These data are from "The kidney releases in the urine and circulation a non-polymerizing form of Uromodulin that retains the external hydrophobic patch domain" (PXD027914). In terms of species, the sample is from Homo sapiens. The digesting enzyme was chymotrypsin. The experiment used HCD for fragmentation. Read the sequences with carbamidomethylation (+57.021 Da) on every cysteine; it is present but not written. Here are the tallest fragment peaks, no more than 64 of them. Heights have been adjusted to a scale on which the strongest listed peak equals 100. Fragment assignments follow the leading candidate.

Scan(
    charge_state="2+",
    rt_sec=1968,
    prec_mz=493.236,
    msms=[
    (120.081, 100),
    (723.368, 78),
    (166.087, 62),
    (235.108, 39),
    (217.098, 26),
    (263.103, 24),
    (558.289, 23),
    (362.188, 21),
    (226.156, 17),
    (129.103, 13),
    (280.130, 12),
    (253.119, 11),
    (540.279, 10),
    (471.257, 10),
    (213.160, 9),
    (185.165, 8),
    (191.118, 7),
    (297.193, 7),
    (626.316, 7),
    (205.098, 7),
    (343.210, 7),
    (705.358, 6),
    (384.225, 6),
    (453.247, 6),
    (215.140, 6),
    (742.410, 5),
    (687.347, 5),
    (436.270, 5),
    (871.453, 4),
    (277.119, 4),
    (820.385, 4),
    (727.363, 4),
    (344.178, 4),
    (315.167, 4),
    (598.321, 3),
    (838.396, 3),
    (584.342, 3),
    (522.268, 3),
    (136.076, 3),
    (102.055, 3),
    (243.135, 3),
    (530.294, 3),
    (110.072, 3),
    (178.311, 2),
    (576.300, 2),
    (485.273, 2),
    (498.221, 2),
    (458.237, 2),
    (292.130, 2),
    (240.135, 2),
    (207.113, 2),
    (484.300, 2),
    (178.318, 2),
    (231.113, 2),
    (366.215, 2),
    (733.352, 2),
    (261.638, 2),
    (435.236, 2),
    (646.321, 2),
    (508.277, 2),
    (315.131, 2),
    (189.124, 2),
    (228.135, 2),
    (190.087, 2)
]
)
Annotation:
m/z 120.081: imm(F)
m/z 723.368: y7
m/z 166.087: y1
m/z 235.108: a2
m/z 263.103: b2
m/z 558.289: int. PKASSS
m/z 362.188: y7 2+
m/z 226.156: int. PK
m/z 253.119: y2
m/z 471.257: int. PKASS
m/z 297.193: int. PKA
m/z 626.316: y6
m/z 705.358: y7-H2O
m/z 384.225: int. PKAS
m/z 820.385: b8
m/z 838.396: y8
m/z 498.221: y5
m/z 733.352: b7
m/z 646.321: b6
Suggested sequence: FDPKASSSF - firm
Modified residues: none | Chemical formula: C45H64N10O15 | Theoretical neutral mass: 984.4553 Da | Explained intensity: 67% | Bond coverage: 7 of 8 | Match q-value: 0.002 | From protein: Napsin-A (NAPSA, O96009) | Location: 122-130 | Taxon: Homo sapiens | Termini: one end was not made by the enzyme | Order taken from the database: A5-S6